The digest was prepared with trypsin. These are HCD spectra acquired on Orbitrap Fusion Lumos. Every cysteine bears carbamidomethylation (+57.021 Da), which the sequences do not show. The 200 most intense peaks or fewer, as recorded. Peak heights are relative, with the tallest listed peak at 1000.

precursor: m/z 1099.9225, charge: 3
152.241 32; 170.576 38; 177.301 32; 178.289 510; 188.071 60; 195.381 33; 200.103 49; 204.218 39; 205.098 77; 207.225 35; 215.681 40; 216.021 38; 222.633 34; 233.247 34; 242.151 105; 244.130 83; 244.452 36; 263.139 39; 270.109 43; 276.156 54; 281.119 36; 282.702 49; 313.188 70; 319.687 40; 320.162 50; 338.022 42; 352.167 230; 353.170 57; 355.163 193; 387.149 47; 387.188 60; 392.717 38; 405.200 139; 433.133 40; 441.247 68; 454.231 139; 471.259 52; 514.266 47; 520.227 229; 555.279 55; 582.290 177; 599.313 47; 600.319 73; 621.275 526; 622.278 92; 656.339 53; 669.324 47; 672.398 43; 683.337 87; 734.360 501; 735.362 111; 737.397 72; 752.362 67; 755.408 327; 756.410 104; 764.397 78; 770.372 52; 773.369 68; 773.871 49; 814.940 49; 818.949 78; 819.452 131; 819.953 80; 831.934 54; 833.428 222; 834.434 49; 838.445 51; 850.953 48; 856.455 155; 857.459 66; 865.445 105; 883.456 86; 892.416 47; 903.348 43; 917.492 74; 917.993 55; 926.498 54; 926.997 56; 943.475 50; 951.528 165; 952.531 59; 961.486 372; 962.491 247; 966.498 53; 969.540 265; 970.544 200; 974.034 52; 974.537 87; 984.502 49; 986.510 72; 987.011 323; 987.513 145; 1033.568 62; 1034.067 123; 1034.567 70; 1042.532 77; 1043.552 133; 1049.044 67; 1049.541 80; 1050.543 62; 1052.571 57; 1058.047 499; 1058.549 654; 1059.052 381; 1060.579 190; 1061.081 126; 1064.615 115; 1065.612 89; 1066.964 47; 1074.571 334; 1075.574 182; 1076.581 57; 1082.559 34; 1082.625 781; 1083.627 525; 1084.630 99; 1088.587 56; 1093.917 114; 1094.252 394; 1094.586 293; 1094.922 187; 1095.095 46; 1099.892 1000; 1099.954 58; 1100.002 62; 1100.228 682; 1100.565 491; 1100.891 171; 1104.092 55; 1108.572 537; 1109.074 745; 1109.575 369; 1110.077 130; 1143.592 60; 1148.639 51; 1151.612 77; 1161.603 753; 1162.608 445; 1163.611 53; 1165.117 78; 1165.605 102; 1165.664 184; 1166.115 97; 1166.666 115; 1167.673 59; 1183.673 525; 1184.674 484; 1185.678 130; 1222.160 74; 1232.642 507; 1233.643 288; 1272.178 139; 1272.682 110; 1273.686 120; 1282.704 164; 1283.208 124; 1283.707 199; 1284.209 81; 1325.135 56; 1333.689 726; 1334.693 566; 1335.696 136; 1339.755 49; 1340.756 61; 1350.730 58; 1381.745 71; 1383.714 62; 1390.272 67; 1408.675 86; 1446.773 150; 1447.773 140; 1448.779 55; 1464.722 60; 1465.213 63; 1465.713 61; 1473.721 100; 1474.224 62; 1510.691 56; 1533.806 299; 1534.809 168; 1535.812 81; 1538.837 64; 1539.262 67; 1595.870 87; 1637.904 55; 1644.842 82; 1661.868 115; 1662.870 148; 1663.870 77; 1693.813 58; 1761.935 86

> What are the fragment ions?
{"200.103": "int(QA)", "242.151": "b2+", "244.130": "int(SGV)", "276.156": "y2+", "313.188": "b3+", "355.163": "int(PEQ)", "387.188": "y3-H2O+", "405.200": "y3+", "441.247": "b4+", "454.231": "int(PEQV)", "520.227": "y4+", "582.290": "b6-NH3+", "599.313": "b6+", "621.275": "y5+", "622.278": "y5+ isotope", "656.339": "b7+", "669.324": "int(PEQVQS)", "734.360": "y6+", "735.362": "y6+ isotope", "737.397": "b8-H2O+", "755.408": "b8+", "756.410": "b8+ isotope", "833.428": "y7+", "834.434": "y7+ isotope", "838.445": "b9-H2O+", "856.455": "b9+", "857.459": "b9+ isotope", "943.475": "y8-H2O+", "951.528": "b10-H2O+", "952.531": "b10-H2O+ isotope", "961.486": "y8+", "962.491": "y8+ isotope", "969.540": "b10+", "970.544": "b10+ isotope", "1049.044": "y19-H2O++", "1049.541": "y19-H2O++ isotope", "1058.047": "y19++", "1058.549": "y19++ isotope", "1059.052": "y19++ 2nd isotope", "1064.615": "b11-H2O+", "1065.612": "b11-H2O+ isotope", "1074.571": "y9+", "1075.574": "y9+ isotope", "1076.581": "y9+ 2nd isotope", "1082.625": "b11+", "1083.627": "b11+ isotope", "1084.630": "b11+ 2nd isotope", "1093.917": "p-H2O+++", "1094.252": "p-NH3+++", "1094.586": "p-NH3+++ isotope", "1094.922": "p-NH3+++ 2nd isotope", "1108.572": "y20++", "1109.074": "y20++ isotope", "1109.575": "y20++ 2nd isotope", "1110.077": "y20++ 3rd isotope", "1143.592": "y10-H2O+", "1161.603": "y10+", "1162.608": "y10+ isotope", "1163.611": "y10+ 2nd isotope", "1165.117": "y21++", "1165.664": "b12-H2O+", "1166.666": "b12-H2O+ isotope", "1167.673": "b12-H2O+ 2nd isotope", "1183.673": "b12+", "1184.674": "b12+ isotope", "1185.678": "b12+ 2nd isotope", "1232.642": "y11+", "1233.643": "y11+ isotope", "1272.178": "y23++", "1272.682": "y23++ isotope", "1333.689": "y12+", "1334.693": "y12+ isotope", "1335.696": "y12+ 2nd isotope", "1446.773": "y13+", "1447.773": "y13+ isotope", "1448.779": "y13+ 2nd isotope", "1533.806": "y14+", "1534.809": "y14+ isotope", "1535.812": "y14+ 2nd isotope", "1644.842": "y15-NH3+", "1661.868": "y15+", "1662.870": "y15+ isotope", "1663.870": "y15+ 2nd isotope"}

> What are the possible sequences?
LQAQASGVTLLTPEQVQSLTASLQVLTDEEK
Estimated probability: 0.99

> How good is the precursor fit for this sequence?
Taking 1099.9190 as the calculated m/z, the error equals +3.2 ppm.

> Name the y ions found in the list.
y2, y3, y4, y5, y6, y7, y8, y9, y10, y11, y12, y13, y14, y15, y19, y20, y21 and y23.

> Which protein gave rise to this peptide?
Nuclease SbcCD subunit C (sbcC, P13458), residues 203 to 233.